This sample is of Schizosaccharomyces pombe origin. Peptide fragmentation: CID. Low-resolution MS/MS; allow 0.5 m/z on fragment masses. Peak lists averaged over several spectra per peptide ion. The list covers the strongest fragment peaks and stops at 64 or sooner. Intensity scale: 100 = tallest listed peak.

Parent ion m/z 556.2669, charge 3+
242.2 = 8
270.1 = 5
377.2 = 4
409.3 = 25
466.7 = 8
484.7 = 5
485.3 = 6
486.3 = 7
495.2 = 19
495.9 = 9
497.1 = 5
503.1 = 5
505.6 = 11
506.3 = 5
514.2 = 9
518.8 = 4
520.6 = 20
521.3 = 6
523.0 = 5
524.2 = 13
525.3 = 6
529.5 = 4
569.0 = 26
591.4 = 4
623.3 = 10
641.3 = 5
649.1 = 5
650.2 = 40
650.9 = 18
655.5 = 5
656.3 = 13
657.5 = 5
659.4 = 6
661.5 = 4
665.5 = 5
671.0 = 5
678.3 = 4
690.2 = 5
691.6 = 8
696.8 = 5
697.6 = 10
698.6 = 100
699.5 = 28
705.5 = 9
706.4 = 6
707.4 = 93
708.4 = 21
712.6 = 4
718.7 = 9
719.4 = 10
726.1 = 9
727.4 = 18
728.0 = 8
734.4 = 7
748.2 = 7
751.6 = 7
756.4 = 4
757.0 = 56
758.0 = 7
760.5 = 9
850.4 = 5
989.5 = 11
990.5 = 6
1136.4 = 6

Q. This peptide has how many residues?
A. A total of 15 residues.

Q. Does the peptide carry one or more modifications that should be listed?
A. No, none.

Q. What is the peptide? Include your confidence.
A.
- GPVNYFGDGHVFTEK (prob. 99%)

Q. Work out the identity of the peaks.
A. y3 (377.2) | y4 (524.2) | y5 (623.3) | y6 (760.5) | y7²⁺ (409.3) | y8²⁺ (466.7) | y9 (989.5) | y9²⁺ (495.2) | y10 (1136.4) | y10²⁺ (569.0) | y11²⁺ (650.2) | y12²⁺ (707.4) | y13²⁺ (757.0) | b6 (678.3) | b8 (850.4) | b10²⁺ (523.0) | y4-H2O (506.3) | y12-H2O²⁺ (698.6) | y4 iso1 (525.3) | y9 iso1 (990.5)

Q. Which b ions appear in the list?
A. b6, b8 and b10.